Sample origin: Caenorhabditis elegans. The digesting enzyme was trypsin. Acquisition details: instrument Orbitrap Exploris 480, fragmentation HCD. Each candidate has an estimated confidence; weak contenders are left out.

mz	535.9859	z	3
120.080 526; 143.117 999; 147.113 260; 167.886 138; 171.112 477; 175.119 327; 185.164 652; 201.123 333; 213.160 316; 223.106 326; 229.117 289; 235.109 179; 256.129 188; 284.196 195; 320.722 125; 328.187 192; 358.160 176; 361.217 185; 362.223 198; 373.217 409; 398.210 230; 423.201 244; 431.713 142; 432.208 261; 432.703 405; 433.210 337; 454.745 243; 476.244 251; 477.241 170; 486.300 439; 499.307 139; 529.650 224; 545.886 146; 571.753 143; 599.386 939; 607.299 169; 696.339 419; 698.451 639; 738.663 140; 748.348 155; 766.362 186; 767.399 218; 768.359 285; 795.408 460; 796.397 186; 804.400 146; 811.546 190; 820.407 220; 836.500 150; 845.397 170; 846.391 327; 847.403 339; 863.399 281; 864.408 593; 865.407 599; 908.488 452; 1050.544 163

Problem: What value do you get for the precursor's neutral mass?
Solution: Applying (m/z − 1.00728) × 3 yields 1604.936 Da.

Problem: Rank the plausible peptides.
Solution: QRGEGPAVLVLLPTR 0.99

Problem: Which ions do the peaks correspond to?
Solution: y1 = 175.12 | int. AVL = 284.20 | y3 = 373.22 | b8++ = 398.21 | b9++ = 454.75 | y4 = 486.30 | y5 = 599.39 | b6-H2O = 607.30 | b7 = 696.34 | y6 = 698.45 | b8 = 795.41 | y7 = 811.55 | b9 = 908.49

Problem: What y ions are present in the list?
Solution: y1, y3, y4, y5, y6 and y7.

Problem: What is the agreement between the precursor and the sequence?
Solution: Referenced to the computed m/z of 535.9860, the error is -0.2 ppm.

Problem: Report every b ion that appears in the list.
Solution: b7, b8 and b9.